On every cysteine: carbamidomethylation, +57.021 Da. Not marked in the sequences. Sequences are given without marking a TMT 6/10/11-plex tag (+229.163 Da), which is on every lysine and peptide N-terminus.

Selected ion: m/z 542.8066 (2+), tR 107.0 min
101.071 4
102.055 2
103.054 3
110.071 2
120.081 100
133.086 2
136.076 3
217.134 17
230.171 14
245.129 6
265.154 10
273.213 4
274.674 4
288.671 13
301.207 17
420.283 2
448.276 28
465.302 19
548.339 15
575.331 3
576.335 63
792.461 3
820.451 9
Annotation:
265.154 → y2 +FV
301.207 → b1 +A
448.276 → b2 +F
576.335 → b3 +Q
820.451 → b5 +PF
273.213 → a1
420.283 → a2
548.339 → a3
792.461 → a5
217.134 → int(PF-CO)
245.129 → int(PF)
101.071 → immonium Q
120.081 → immonium F
230.171 → tag ion
Sequences that fit:
1. AFQPFFV (90%)
Monoisotopic mass: 1083.5956 Da
Precursor mass error: +2.8 ppm
Share of listed intensity explained: 85%
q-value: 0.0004
Protein: Alpha-2-macroglobulin (A2M, A0ABI7YCN6)
Location: 780-786
Neutral mass: 1083.599 Da

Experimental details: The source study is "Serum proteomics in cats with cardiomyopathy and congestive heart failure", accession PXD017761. organism=Felis catus. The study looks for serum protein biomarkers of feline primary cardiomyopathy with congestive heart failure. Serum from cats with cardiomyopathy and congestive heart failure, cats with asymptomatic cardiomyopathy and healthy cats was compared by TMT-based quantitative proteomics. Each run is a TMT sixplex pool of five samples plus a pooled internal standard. Proteolysis: trypsin. Data acquired on Q Exactive.